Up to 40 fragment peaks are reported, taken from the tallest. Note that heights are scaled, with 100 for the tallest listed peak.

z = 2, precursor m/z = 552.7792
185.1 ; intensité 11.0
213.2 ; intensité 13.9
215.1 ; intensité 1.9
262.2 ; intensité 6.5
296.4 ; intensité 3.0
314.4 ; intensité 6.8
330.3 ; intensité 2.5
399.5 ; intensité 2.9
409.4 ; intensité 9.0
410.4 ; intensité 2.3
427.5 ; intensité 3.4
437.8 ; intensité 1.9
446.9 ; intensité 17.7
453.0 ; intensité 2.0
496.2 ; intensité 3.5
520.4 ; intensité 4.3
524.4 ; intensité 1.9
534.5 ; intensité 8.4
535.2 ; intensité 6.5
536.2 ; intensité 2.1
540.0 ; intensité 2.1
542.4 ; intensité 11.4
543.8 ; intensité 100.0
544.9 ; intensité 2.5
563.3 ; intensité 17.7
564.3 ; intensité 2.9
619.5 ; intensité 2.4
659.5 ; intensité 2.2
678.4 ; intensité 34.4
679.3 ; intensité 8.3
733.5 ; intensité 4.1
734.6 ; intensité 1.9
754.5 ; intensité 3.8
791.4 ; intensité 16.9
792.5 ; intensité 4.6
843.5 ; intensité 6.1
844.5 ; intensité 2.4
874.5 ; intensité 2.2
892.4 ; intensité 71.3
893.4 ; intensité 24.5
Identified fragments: a2 (185.1); b2 (213.2); y2 (262.2); b3-H2O (296.4); b3 (314.4); a4 (399.5); b4-H2O (409.4); b4 (427.5); y8²⁺ (446.9); b5-H2O (524.4); b5 (542.4); p-H2O²⁺ (543.8); y5 (563.3); y5 isotope (564.3); y6 (678.4); y6 isotope (679.3); y7 (791.4); y7 isotope (792.5); b8 (843.5); b8 isotope (844.5); y8-H2O (874.5); y8 (892.4); y8 isotope (893.4)
Top hit: LVTIDGEDSR
Certainty: very high
Not ruled out: none close
Modified residues: none; Formula: C45H77N13O19; Calculated monoisotopic mass: 1103.5459 Da; Bonds covered: 5 of 9; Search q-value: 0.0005; Observed mass: 1103.544 Da; Residues the ladder does not order: L1-V2, G6-D8, S9-R10

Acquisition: The study's record names Bathymodiolus thermophilus and Bathymodiolus azoricus. Conditions of this sample: material: gill tissue. Cleavage enzyme: trypsin. Fragments were measured at unit resolution, so match them within 0.5 m/z.